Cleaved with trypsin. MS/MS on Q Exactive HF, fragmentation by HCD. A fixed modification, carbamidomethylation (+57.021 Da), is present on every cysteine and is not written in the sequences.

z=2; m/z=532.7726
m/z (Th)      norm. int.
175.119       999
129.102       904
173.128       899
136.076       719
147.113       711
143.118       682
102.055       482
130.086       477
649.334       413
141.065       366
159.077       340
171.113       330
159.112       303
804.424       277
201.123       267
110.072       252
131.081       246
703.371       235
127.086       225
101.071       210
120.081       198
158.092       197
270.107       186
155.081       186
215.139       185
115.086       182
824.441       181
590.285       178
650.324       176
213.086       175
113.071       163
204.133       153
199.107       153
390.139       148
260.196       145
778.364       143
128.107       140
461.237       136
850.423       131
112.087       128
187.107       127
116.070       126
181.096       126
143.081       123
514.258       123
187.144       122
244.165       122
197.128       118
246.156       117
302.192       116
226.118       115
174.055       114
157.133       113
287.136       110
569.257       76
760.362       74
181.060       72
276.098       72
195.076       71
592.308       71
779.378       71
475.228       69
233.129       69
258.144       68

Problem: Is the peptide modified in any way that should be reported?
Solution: No, there is none to report.

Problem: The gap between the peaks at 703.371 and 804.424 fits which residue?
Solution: A difference of 101.053 is observed; it matches threonine (T), residue mass 101.048.

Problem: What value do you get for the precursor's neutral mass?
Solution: It comes to 1063.531 Da, via (m/z − 1.00728) × 2.

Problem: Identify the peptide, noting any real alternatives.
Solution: YPTITQADR 98%

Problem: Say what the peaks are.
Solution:
y1: 175.119
immonium Y: 136.076
y7: 804.424
y6: 703.371
immonium Q: 101.071
y1-NH3: 158.092
y5: 590.285
immonium R-NH3: 112.087
y5-NH3²⁺: 287.136
a2: 233.129